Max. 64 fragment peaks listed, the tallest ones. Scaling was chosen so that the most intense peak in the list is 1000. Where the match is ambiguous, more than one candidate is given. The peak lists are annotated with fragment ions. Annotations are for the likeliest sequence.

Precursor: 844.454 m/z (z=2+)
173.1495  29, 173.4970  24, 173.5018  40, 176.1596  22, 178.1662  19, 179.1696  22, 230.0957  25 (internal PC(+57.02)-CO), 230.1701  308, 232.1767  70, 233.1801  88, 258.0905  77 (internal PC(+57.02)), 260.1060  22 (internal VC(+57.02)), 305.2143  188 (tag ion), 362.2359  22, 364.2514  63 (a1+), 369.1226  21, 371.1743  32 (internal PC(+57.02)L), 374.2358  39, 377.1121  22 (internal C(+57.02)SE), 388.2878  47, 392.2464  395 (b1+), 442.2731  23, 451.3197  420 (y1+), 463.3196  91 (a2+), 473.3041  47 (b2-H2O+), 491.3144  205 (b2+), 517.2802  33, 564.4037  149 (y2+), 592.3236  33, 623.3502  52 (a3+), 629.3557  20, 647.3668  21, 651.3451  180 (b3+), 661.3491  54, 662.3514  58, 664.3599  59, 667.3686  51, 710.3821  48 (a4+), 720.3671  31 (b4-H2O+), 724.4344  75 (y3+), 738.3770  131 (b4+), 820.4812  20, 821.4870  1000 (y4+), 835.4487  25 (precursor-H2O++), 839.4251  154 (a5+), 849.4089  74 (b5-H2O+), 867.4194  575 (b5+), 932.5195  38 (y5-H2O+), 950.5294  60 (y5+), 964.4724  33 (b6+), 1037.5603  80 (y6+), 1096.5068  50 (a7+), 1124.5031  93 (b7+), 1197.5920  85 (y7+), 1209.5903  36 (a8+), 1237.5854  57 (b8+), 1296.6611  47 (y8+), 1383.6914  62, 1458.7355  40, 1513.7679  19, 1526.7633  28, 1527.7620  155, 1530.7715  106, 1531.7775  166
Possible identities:
1. (+304.21)-SVC(+57.02)SEPC(+57.02)LK(+304.21), probability 0.99
Mods: a TMTpro tag on the N-terminus, carbamidomethylation on C3, carbamidomethylation on C7 and a TMTpro tag on K9
Elemental formula: C59[13C]14H124N14[15N]4O22S2
Theoretical neutral mass: 1686.8930 Da
Intensity explained: 73%
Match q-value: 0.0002
Protein's organism: Rattus norvegicus
Measured neutral mass: 1686.893 Da
Order not fixed by the main ion series: none

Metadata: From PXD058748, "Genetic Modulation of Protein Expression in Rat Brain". This one is from Rattus norvegicus. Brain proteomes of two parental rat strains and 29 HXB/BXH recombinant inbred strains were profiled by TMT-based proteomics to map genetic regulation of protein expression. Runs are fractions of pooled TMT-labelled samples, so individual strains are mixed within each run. Conditions of this sample: material: whole brain. For digestion, trypsin was used. The mass spectrometer used was Orbitrap Fusion, with HCD as the fragmentation method.